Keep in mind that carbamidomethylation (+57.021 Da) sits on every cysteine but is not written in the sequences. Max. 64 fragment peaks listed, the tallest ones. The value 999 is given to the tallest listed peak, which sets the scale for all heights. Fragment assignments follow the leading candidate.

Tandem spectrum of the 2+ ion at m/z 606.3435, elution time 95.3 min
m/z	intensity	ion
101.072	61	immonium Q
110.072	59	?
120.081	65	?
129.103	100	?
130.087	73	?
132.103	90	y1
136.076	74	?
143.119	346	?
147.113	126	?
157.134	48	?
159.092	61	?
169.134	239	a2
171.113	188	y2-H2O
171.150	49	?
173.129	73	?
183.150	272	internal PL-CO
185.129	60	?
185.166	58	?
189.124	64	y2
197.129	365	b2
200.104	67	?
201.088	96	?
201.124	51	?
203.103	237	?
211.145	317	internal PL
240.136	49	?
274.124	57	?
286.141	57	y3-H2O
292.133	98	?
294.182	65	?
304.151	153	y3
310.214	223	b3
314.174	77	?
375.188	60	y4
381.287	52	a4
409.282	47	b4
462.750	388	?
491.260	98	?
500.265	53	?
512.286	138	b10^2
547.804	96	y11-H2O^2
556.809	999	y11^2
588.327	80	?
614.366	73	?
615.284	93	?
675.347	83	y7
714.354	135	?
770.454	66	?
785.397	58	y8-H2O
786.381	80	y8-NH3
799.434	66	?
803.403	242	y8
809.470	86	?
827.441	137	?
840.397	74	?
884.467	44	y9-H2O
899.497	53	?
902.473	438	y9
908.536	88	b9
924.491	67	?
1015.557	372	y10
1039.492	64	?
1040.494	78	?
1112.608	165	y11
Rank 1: VPLVQRGSAN[Deamidated]GL [99%]
Monoisotopic mass: 1210.6670 Da; Mass error: +4.5 ppm; Cleavages seen: 9 of 11; Source protein: Beta-adrenergic receptor kinase 1 (GRK2, P25098); Location: 678-689; Organism: Homo sapiens

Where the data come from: Species: Homo sapiens. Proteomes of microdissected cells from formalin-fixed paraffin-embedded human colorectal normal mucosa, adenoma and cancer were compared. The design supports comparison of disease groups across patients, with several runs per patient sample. Experimental condition: material: colorectal tissue, microdissected cells (FFPE); clinical group: cancer. Precursors were fragmented using HCD.